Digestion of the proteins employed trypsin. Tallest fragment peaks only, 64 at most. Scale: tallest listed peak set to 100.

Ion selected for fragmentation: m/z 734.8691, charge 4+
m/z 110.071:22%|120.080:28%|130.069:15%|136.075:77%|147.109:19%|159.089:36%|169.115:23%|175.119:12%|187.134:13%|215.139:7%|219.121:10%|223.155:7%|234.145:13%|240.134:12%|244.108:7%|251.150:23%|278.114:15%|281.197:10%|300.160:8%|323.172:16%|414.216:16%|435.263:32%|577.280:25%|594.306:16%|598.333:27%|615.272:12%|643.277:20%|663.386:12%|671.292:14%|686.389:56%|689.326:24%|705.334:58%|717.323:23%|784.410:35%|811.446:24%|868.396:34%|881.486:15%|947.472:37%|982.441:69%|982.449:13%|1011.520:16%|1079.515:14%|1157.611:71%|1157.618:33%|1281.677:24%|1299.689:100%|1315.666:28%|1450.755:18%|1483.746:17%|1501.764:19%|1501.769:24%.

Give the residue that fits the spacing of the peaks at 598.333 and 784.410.
Delta = 186.077; match: tryptophan (W) (residue mass 186.079).

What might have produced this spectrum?
HLYYQYNPAATIWGTPLYWGHAVSK
Conf.: 99%

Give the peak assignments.
  136.075 imm Y
  1157.611 y10
  982.441 b7
  705.334 b5
  947.472 y8
  159.089 imm W
  784.410 y7
  868.396 b6
  1315.666 y12
  598.333 y6
  577.280 b4
  251.150 b2
  110.071 imm H
  1501.764 y13
  1483.746 y13-18
  414.216 b3
  278.114 int. YN
  1079.515 b8
  234.145 y2
  240.134 int. PAA
  223.155 a2
  215.139 int. TI
  244.108 int. WG